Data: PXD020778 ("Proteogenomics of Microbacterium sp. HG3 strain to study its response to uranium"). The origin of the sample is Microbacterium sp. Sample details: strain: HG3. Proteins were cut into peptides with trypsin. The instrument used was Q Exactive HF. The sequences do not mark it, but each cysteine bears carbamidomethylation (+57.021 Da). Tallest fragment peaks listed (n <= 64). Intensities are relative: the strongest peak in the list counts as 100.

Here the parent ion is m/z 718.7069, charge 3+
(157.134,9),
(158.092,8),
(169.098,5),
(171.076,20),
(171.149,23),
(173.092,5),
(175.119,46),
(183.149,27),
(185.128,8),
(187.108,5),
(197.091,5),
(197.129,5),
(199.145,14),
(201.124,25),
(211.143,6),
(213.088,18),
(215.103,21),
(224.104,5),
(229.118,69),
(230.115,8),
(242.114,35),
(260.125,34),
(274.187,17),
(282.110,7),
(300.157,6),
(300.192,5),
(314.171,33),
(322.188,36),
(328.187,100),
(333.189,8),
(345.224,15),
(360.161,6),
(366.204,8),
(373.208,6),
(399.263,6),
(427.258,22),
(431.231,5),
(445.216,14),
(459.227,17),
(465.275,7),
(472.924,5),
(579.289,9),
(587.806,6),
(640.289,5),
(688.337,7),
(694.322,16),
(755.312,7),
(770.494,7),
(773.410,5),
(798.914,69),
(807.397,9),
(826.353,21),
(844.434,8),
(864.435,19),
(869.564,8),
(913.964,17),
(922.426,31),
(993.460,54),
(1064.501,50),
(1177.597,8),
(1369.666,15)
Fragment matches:
ion	m/z
y1	175.12
y3	345.22
y8	844.43
y11++	587.81
y15++	798.91
y16++	864.44
y17++	913.96
b2	229.12
b3	328.19
b4	427.26
y1-NH3	158.09
y11-NH3++	579.29
y13-NH3	1369.67
a2	201.12
a3	300.19
a4	399.26
EVA internal	300.16
DVV internal	314.17
MEV internal	360.16
Possible peptides:
- IDVVMPIPDSSRPAAMEVAR 0.90
Modifications: none; Molecular formula: C92H156N26O29S2; Protein match: Amidophosphoribosyltransferase (purF, A0A4Y4B4J9); Protein positions: 302-321; Observed mass: 2153.099 Da
Probable co-eluting peptide: TSALAADLDAADFR/2 at m/z 718.85, with b3 260.13, y2 322.19, b4 373.21, y7 807.40, y8 922.43, y9 993.46, y10 1064.50